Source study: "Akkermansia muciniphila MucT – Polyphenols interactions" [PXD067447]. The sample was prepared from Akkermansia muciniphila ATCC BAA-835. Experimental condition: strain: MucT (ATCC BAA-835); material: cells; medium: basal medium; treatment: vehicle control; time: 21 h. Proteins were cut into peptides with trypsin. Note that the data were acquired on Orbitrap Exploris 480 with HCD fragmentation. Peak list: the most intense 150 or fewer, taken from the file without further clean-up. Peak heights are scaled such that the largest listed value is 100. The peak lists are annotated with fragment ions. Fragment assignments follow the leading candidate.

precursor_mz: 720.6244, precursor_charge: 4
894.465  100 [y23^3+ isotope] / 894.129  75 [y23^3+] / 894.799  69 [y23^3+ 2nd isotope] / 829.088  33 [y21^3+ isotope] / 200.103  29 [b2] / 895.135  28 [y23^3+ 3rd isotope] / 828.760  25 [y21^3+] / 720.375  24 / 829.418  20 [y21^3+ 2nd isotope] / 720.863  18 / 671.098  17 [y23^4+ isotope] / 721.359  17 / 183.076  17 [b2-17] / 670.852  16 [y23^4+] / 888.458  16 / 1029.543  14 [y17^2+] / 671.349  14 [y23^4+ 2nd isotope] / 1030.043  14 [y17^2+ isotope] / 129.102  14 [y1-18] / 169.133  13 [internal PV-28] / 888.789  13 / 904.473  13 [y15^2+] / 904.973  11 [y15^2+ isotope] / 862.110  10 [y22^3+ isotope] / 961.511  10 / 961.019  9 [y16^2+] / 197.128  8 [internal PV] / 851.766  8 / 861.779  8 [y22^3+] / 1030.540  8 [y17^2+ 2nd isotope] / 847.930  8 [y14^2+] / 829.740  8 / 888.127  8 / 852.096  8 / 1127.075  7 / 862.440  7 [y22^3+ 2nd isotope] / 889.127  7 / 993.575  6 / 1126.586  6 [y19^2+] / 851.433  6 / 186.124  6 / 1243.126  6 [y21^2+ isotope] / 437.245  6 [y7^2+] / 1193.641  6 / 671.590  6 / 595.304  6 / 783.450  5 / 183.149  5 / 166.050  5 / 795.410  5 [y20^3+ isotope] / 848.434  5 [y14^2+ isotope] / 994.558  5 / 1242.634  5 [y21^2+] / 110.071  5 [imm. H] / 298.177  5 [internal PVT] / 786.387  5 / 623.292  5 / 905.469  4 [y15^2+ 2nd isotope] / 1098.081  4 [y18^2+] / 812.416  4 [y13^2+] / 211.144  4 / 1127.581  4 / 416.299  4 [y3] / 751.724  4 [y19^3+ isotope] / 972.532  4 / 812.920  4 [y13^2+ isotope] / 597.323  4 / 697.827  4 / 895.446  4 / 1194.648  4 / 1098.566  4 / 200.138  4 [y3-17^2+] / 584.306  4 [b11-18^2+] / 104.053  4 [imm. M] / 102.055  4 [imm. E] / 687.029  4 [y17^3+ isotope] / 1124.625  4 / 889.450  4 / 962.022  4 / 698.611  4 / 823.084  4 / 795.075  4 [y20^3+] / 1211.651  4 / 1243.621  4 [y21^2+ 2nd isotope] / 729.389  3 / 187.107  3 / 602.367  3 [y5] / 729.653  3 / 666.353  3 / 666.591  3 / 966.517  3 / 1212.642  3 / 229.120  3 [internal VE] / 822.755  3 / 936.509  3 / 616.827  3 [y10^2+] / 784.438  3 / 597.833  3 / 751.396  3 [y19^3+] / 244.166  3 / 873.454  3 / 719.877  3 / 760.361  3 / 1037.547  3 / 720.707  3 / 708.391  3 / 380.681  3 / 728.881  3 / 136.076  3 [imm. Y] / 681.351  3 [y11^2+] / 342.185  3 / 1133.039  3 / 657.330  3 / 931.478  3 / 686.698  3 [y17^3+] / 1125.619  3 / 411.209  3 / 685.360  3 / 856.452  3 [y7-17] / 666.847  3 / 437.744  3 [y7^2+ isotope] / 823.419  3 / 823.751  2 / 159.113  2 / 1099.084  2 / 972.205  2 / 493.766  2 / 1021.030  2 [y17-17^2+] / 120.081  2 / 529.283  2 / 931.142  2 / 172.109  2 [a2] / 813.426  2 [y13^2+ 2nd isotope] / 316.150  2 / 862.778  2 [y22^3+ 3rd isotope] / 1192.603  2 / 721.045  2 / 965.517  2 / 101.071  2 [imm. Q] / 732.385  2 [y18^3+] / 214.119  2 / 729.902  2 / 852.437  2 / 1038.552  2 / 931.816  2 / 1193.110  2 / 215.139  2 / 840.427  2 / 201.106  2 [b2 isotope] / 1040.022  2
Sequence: AQPVTMGHHLLAYVEMLDRDADRLK
How sure: 0.99
Alternatives: none in contention
PTMs: none
Molecular formula: C125H203N37O37S2
Error: +3.6 ppm
Explained intensity: 64%
Backbone bonds with an ion: 16 of 24
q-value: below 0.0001
Organism: Akkermansia muciniphila
Order taken from the database: A1-Q2, Y13-V14, M16-D18, R19-D20, A21-D22, R23-K25